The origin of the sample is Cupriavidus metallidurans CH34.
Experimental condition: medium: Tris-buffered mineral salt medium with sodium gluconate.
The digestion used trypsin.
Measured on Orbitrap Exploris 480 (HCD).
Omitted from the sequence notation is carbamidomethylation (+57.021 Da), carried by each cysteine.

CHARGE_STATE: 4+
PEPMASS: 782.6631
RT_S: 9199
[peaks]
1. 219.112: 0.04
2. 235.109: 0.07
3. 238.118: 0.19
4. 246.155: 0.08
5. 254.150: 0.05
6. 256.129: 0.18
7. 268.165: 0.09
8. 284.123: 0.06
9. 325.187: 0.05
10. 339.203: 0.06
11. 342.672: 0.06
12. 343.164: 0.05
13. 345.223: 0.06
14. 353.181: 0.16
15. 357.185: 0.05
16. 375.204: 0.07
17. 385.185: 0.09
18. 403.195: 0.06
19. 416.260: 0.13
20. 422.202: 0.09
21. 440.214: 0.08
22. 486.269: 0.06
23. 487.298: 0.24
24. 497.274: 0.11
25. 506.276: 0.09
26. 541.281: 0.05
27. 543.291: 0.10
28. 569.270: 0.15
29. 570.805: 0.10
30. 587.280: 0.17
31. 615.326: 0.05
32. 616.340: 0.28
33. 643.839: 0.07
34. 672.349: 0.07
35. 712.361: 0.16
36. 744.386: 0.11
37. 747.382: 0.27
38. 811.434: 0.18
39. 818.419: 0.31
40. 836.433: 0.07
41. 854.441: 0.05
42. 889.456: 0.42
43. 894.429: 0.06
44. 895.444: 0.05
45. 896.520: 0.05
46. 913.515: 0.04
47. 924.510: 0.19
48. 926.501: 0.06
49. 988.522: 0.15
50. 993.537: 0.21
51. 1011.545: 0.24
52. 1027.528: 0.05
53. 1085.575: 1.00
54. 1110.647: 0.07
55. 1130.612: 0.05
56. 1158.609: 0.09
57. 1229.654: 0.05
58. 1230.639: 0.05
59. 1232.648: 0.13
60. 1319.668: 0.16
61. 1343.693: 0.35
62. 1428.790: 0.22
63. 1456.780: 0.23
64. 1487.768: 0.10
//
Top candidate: VTERPEVISFAGGLPSPASFPVAAMEAAVAR
Estimated confidence: 99%
PTMs: none
Error: +1.9 ppm
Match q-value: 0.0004
Source protein: Aminotransferase family protein (Rmet_2513, Q1LKD6)
Protein's organism: Cupriavidus metallidurans
Neutral mass: 3126.623 Da
Order taken from the database: V1-R4, P5-E6, P15-S16, P17-A18, A30-R31
Marked peaks: {"internal FA": 219.112, "internal SF": 235.109, "internal SPA-H2O": 238.118, "y2": 246.155, "internal SPA": 256.129, "internal GLP": 268.165, "internal GGLP": 325.187, "internal PVAA": 339.203, "y3": 345.223, "internal PSPA": 353.181, "internal PASF": 403.195, "y4": 416.260, "internal PSPAS": 440.214, "b4": 486.269, "y5": 487.298, "b9-H2O++": 497.274, "b9++": 506.276, "y11++": 543.291, "b10-H2O++": 570.805, "internal PSPASF": 587.280, "b11++": 615.326, "y6": 616.340, "b12++": 643.839, "b13++": 672.349, "b6": 712.361, "y15++": 744.386, "y7": 747.382, "b7": 811.434, "y8": 818.419, "y17++": 836.433, "y9": 889.456, "a8": 896.520, "b8": 924.510, "y10": 988.522, "b9-H2O": 993.537, "b9": 1011.545, "y11": 1085.575, "a10": 1130.612, "b10": 1158.609, "b11": 1229.654, "y12": 1232.648, "y13": 1319.668, "b13": 1343.693, "a14": 1428.790, "b14": 1456.780, "y15": 1487.768}